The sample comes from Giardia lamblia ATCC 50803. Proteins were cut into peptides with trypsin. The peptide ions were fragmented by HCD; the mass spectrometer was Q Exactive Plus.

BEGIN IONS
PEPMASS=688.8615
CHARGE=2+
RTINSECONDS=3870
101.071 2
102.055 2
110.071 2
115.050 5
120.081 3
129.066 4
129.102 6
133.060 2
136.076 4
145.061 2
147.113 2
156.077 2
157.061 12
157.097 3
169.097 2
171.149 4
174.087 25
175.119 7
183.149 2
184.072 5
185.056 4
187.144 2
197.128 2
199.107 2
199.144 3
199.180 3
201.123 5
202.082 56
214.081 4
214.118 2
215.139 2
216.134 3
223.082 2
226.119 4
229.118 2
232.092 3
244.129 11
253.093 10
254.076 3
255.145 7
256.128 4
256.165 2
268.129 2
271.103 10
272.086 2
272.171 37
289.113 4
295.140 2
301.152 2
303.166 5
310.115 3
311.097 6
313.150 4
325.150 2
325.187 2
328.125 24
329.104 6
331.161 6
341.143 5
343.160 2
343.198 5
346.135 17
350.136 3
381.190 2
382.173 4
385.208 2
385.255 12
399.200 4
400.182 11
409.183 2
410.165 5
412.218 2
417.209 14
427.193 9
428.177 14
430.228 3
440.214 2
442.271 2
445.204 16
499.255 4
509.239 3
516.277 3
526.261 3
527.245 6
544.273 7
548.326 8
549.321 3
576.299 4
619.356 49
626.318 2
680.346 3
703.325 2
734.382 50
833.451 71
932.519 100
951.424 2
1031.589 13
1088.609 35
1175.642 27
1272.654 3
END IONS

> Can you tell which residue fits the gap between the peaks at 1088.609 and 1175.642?
The gap amounts to 87.033; the matching residue is serine (S) at residue mass 87.032.

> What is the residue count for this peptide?
The peptide has 13 residues.

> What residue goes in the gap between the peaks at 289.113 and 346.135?
They sit 57.022 apart, and that matches glycine (G) (residue mass 57.021).

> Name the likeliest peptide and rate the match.
NSSGVVVDAYIPR
Probability correct: 99%

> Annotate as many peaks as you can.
[(175.119, "y1 +R"), (272.171, "y2 +P"), (385.255, "y3 +I"), (619.356, "y5 +AY"), (734.382, "y6 +D"), (833.451, "y7 +V"), (932.519, "y8 +V"), (1031.589, "y9 +V"), (1088.609, "y10 +G"), (1175.642, "y11 +S"), (202.082, "b2 +NS"), (289.113, "b3 +S"), (346.135, "b4 +G"), (445.204, "b5 +V"), (544.273, "b6 +V"), (255.145, "y2-NH3"), (184.072, "b2-H2O"), (185.056, "b2-NH3"), (271.103, "b3-H2O"), (272.086, "b3-NH3"), (328.125, "b4-H2O"), (427.193, "b5-H2O"), (428.177, "b5-NH3"), (526.261, "b6-H2O"), (527.245, "b6-NH3"), (626.318, "b7-NH3"), (174.087, "a2"), (417.209, "a5"), (516.277, "a6"), (680.346, "precursor-NH3++"), (129.102, "int. GV-CO"), (145.061, "int. SG"), (157.097, "int. GV"), (171.149, "int. VV-CO"), (199.144, "int. VV"), (214.081, "int. SSG-H2O"), (226.119, "int. SGV-H2O"), (232.092, "int. SSG"), (244.129, "int. SGV"), (256.165, "int. GVV"), (331.161, "int. SSGV"), (343.198, "int. SGVV"), (350.136, "int. DAY"), (385.208, "int. VVDA"), (136.076, "Y immonium")]

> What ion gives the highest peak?
m/z 932.519 is identified as y8, representing the last 8 residues (VVDAYIPR), charge 1+.

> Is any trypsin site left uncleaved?
Missed sites: 0.

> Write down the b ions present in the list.
b2, b3, b4, b5 and b6.

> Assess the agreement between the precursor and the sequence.
m/z (calc) = 688.8621; error = -0.8 ppm.